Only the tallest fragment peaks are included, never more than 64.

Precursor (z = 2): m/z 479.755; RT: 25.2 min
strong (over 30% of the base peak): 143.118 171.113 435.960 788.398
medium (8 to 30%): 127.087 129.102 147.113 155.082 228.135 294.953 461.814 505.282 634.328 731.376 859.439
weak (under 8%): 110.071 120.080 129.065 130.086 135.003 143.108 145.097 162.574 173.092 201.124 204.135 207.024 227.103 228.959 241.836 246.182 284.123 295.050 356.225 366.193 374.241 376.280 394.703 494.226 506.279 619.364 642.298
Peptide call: VAGPEMQVK
Chance of being right: 0.99
Modified residues: none; Elemental formula: C41H71N11O13S; Calculated mass: 957.4954 Da; Intensity explained: 76%; Backbone bonds with an ion: 8 of 8; Protein: Major vault protein (MVP, Q14764); Residues: 812-820; Organism: Homo sapiens; Precursor neutral mass: 957.495 Da; Order taken from the database: none
Ion assignments:
mz,ion
147.11,y1
246.18,y2
374.24,y3
505.28,y4
634.33,y5
731.38,y6
366.19,y6^2
788.40,y7
394.70,y7^2
859.44,y8
171.11,b2
228.14,b3
129.10,y1-H2O
130.09,y1-NH3
143.12,a2
127.09,internal GP-CO
129.07,internal AG
155.08,internal GP
227.10,internal PE
284.12,internal GPE

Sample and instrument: Derived from Homo sapiens. The spectra were recorded with HCD fragmentation.